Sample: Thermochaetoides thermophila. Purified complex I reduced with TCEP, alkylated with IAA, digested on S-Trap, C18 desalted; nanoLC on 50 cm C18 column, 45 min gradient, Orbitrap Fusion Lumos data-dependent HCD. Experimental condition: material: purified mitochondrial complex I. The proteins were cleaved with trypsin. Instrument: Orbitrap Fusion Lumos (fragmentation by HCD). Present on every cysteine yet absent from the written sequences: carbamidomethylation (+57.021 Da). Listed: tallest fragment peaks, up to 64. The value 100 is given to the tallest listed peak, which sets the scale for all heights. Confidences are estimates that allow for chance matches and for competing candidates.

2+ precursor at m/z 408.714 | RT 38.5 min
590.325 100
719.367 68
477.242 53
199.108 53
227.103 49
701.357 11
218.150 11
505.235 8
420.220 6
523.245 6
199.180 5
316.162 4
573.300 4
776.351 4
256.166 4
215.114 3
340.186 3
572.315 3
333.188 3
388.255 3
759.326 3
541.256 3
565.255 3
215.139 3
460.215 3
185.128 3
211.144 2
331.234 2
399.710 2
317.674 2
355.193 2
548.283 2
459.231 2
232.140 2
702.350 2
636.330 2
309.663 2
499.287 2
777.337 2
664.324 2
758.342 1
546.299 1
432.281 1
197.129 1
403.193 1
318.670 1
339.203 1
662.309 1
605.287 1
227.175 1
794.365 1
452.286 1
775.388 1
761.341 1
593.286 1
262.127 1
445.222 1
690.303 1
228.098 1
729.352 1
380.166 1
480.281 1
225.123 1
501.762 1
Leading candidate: PELGSTGR (0.99)
Molecular formula: C33H57N11O13
Explained intensity: 78%
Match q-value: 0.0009
Protein match: NADH-ubiquinone oxidoreductase 78 kDa subunit, mitochondrial (CTHT_0005960, G0RYA1)
Position in protein: 205-212
Organism: Chaetomium thermophilum
Precursor neutral mass: 815.413 Da
Residues whose order the peaks leave open: G7-R8
Labelled peaks:
  590.33 y6
  719.37 y7
  477.24 y5
  199.11 a2
  227.10 b2
  701.36 y7-H2O
  420.22 y4
  316.16 y3-NH3
  573.30 y6-NH3
  215.11 y2-NH3
  340.19 b3
  572.32 y6-H2O
  333.19 y3
  460.22 y5-NH3
  399.71 p-H2O²⁺
  459.23 y5-H2O
  232.14 y2
  403.19 y4-NH3